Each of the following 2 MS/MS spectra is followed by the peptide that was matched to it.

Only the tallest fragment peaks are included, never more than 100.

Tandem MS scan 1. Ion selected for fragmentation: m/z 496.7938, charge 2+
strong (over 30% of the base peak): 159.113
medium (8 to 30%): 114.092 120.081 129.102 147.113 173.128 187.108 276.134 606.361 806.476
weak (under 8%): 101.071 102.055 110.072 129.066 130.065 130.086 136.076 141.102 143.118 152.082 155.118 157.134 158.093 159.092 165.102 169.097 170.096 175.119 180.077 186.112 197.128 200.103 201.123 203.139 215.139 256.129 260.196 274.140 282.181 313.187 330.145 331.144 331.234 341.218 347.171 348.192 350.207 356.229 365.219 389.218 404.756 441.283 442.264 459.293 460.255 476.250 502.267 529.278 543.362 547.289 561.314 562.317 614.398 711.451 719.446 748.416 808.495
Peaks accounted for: 147.113 is y1 +K | 260.196 is y2 +L | 331.234 is y3 +A | 459.293 is y4 +Q | 606.361 is y5 +F | 719.446 is y6 +L | 806.476 is y7 +S | 187.108 is b2 +SV | 274.140 is b3 +S | 129.102 is y1-H2O | 130.086 is y1-NH3 | 441.283 is y4-H2O | 442.264 is y4-NH3 | 169.097 is b2-H2O | 256.129 is b3-H2O | 159.113 is a2 | 173.128 is internal SL-CO | 200.103 is internal QA | 201.123 is internal SL | 276.134 is internal FQ | 313.187 is internal QAL | 347.171 is internal FQA | 348.192 is internal SLF | 389.218 is internal LFQ | 460.255 is internal LFQA | 476.250 is internal SLFQ | 101.071 is imm(Q) | 120.081 is imm(F)
Best match: SVSLFQALK
Match confidence: 0.99
Modifications: none | Elemental formula: C46H77N11O13 | Calculated monoisotopic mass: 991.5702 Da | Precursor mass error: +2.8 ppm | Bond coverage: 7 of 8 | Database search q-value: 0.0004 | Order not fixed by the main ion series: S1-V2

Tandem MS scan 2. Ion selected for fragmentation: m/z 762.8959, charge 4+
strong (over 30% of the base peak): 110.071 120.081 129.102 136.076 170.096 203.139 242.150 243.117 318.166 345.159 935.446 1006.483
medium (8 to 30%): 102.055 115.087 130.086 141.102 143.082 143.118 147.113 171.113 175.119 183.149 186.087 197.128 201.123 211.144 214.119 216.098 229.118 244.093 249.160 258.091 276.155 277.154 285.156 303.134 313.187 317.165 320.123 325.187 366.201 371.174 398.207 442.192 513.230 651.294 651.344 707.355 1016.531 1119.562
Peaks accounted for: 147.113 is y1 +K | 276.155 is y2 +E | 935.446 is y8 | 1006.483 is y9 +A | 1119.562 is y10 +L | 143.082 is b2 +AA | 242.150 is b3 +V | 313.187 is b4 +A | 129.102 is y1-H2O | 130.086 is y1-NH3 | 115.087 is a2 | 216.098 is internal ASG | 285.156 is internal GLN | 442.192 is internal PTNE | 513.230 is internal PTNEA | 102.055 is imm(E) | 120.081 is imm(F)
Best match: AAVAASGLNTLLEGDGQFTLLAPTNEAFEK
Match confidence: 0.90
Modifications: none | Elemental formula: C135H214N34O46 | Calculated monoisotopic mass: 3047.5451 Da | Precursor mass error: +3.1 ppm | Bond coverage: 8 of 29 | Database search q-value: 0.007 | Order not fixed by the main ion series: A5-L20, P23-F28

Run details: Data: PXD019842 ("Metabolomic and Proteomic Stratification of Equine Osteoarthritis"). The sample comes from Equus caballus. The digestion used trypsin. The peptides were measured on Q Exactive.